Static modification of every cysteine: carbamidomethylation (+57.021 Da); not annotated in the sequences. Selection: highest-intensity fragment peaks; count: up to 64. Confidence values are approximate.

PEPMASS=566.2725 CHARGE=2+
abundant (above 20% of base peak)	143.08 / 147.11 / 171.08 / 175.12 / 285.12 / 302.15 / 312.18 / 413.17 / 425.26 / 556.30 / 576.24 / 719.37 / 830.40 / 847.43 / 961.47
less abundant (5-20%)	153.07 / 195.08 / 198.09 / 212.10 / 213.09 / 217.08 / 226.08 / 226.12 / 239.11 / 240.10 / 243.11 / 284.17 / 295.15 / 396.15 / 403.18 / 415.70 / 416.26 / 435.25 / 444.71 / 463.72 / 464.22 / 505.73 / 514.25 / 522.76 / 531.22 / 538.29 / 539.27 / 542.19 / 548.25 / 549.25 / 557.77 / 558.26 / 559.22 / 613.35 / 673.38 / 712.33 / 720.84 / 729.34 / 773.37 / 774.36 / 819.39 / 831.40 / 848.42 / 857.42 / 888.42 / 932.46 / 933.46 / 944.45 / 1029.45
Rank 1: (+26.02)-SGNQYMLHR [probable, 85%]
Mods: an acetaldehyde adduct on the N-terminus
Calculated mass: 1130.5291 Da
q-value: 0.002
Protein match: Kininogen-1 (Kng1, O08677)
Protein's organism: Mus musculus
Annotated peaks: 143.08 a2, 153.07 b2-H2O, 171.08 b2, 175.12 y1, 243.11 NQ internal, 285.12 b3, 295.15 y2-NH3, 312.18 y2, 396.15 b4-NH3, 413.17 b4, 415.70 y6-NH3(2+), 425.26 y3, 539.27 y4-NH3, 548.25 a5, 556.30 y4, 559.22 b5-NH3, 576.24 b5, 719.37 y5, 830.40 y6-NH3, 847.43 y6, 944.45 y7-NH3, 961.47 y7

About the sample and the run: Sample: Mus musculus. The study asks how loss of the intracellular protein disulphide isomerase ERp5 (Pdia6) affects platelet ER stress and secretion, using mice with a platelet-specific ERp5 knockout (Pf4Cre+/ERp5fl/fl) and wild-type controls. Platelet lysates and thrombin-activated releasates were profiled by label-free proteomics. Recorded for this sample: genotype: wild type; material: platelet releasate; treatment: thrombin 0.5 U/ml; time: 5 min; sex: male. The digesting enzyme was trypsin. Mass spectrometer Q Exactive HF, fragmentation HCD.